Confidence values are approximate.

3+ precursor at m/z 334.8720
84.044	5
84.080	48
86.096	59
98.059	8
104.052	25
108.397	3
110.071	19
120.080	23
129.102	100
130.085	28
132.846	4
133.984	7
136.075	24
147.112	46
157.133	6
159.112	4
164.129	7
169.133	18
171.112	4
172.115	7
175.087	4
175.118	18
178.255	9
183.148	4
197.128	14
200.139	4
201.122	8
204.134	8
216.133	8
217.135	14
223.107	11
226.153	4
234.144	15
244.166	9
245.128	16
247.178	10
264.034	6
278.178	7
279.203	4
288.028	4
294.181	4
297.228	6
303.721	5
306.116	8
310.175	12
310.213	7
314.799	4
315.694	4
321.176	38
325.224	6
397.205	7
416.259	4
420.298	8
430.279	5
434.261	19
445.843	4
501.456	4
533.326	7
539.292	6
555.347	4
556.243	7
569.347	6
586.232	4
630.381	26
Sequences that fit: {"MIKPVISSK": "99%"}
Modifications: none
Formula: C45H83N11O12S
Matched intensity: 57%
Bonds covered: 7 of 8
Measured neutral mass: 1001.594 Da
Order not shown by the fragments: M1-I2
Marked peaks: {"Imm-K-17": 84.080, "Imm-L/I": 86.096, "Imm-M": 104.052, "y1-18": 129.102, "y1-17": 130.085, "y1": 147.112, "y2-18": 216.133, "a2": 217.135, "y2": 234.144, "b2": 245.128, "PVI internal": 310.213, "y6^2": 315.694, "y3": 321.176, "KPV internal": 325.224, "y4": 434.261, "y5": 533.326, "b5": 569.347, "y6": 630.381}

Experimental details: The sample: organism: Saccharomyces cerevisiae. The protein sample was treated with trypsin for digestion. Fragmentation by HCD.